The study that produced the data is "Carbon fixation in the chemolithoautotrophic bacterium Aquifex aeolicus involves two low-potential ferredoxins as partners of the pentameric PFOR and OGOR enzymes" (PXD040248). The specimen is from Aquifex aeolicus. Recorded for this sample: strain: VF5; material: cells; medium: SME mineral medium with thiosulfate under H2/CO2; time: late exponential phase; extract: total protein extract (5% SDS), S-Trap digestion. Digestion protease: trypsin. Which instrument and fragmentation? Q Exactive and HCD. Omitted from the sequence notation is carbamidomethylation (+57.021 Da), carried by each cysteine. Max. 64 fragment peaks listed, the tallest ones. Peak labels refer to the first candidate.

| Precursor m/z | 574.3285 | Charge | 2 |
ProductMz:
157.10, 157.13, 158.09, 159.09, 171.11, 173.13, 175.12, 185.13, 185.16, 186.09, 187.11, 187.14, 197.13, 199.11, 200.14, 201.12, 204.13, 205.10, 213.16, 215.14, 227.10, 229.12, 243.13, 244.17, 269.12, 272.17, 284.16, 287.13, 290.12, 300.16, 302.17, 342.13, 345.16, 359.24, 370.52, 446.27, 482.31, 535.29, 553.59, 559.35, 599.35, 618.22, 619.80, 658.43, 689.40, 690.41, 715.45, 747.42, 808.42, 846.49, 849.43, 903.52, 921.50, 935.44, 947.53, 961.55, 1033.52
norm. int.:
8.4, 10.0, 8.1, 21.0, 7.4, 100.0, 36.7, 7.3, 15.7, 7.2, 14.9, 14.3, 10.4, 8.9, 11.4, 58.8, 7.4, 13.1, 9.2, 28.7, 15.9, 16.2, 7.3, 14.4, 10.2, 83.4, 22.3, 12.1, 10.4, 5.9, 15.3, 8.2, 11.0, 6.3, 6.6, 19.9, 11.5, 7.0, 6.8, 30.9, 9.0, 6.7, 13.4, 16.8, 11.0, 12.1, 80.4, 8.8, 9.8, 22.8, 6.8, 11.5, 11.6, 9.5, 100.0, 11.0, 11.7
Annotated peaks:
m/z 175.12: y1 +R
m/z 359.24: y3 +AL
m/z 446.27: y4 +S
m/z 559.35: y5 +I
m/z 658.43: y6 +V
m/z 715.45: y7 +G
m/z 846.49: y8 +M
m/z 947.53: y9 +T
m/z 201.12: b2 +TV
m/z 302.17: b3 +T
m/z 158.09: y1-17
m/z 284.16: b3-18
m/z 173.13: a2
m/z 157.10: internal GV
m/z 157.13: internal AL-28
m/z 185.13: internal AL
m/z 185.16: internal VI-28
m/z 213.16: internal VI
m/z 290.12: internal TMG
Potential peptides:
#1 TVTMGVISALR | 99%
PTMs: none
Matched intensity: 54%
Protein match: Periplasmic serine protease (htrA, O67436)
Protein's organism: Aquifex aeolicus
Observed mass: 1146.642 Da
Residues whose order the peaks leave open: T1-V2, A9-L10